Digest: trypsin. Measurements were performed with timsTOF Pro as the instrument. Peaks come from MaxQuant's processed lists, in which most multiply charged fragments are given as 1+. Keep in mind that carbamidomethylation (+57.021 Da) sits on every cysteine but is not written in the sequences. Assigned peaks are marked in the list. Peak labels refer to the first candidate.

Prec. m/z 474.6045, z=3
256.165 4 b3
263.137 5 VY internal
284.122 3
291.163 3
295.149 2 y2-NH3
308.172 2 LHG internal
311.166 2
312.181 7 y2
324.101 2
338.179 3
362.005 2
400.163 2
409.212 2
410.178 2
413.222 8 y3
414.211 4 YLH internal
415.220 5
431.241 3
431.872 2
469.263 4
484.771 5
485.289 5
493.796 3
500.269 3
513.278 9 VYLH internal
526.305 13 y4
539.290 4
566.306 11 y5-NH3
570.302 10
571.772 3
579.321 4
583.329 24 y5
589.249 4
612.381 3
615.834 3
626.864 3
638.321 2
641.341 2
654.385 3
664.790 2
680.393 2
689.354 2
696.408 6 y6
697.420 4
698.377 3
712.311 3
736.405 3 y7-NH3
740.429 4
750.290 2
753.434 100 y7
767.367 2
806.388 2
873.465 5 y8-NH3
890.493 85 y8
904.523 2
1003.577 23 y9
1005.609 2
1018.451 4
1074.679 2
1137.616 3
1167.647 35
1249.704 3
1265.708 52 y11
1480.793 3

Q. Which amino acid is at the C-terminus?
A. R (arginine).

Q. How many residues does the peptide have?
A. Residues: 13.

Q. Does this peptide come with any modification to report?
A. No, none to report.

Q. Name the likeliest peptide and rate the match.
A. GVVYLHGIGITHR
Estimated probability: 0.99